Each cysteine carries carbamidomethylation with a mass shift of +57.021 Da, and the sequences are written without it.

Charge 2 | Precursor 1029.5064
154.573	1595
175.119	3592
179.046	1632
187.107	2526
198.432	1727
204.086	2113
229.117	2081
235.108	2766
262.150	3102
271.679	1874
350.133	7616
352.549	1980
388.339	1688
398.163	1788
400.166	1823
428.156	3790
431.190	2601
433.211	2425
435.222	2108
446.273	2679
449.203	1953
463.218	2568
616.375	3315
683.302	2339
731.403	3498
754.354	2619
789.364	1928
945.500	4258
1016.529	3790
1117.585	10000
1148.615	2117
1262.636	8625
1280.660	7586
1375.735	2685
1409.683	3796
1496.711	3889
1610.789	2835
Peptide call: VSFDLSEYTADVDAVGTLR
Assignment confidence: 0.99
Other possibilities: none
Formula: C90H140N22O33
Calculated monoisotopic mass: 2056.9953 Da
Error: +1.4 ppm
Matched intensity: 65%
Protein: GDP-mannose 4,6 dehydratase (TRIADDRAFT_50808, B3S7D6)
Order not fixed by the main ion series: V1-S2, F3-D4, D11-V12, A14-V15, G16-L18
Annotation: 175.119 -> y1+, 187.107 -> b2+, 229.117 -> internal DL, 235.108 -> internal SF, 350.133 -> internal SFD, 431.190 -> b4-H2O+, 446.273 -> y4+, 449.203 -> b4+, 463.218 -> internal SFDL, 616.375 -> y6+, 731.403 -> y7+, 945.500 -> y9+, 1016.529 -> y10+, 1117.585 -> y11+, 1262.636 -> y12-H2O+, 1280.660 -> y12+, 1409.683 -> y13+, 1496.711 -> y14+

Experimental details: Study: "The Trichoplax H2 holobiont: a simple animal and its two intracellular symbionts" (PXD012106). Species of origin: Trichoplax sp. H2. The sample: material: whole animals. Proteins were proteolysed with trypsin. MS instrument: Q Exactive | fragmentation: HCD.